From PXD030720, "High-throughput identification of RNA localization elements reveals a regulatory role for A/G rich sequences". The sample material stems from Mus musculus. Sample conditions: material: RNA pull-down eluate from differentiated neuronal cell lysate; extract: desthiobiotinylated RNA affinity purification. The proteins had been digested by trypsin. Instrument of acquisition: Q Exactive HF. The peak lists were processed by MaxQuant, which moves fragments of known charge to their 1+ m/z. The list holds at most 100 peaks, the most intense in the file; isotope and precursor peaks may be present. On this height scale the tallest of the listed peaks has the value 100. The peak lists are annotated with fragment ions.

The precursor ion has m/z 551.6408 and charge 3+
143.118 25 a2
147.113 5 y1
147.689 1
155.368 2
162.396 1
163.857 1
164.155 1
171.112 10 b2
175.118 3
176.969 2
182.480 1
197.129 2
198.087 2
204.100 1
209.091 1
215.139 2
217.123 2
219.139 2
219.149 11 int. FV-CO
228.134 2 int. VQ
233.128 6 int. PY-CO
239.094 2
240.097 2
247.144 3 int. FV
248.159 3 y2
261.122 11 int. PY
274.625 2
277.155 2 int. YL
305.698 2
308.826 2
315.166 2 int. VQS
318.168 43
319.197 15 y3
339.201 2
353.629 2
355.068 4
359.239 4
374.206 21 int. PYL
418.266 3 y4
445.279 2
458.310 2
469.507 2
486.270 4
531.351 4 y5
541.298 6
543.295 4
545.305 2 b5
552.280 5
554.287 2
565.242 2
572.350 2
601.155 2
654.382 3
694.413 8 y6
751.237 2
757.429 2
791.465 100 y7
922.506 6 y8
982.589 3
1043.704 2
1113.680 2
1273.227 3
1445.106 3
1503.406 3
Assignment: GIFVQSVMPYLVATK, probability 99%
Molecular formula: C78H125N17O20S; Error: -0.1 ppm; Share of listed intensity explained: 62%; Protein's organism: Mus musculus; Residues the ladder does not order: G1-I2, F3-Q5, S6-V7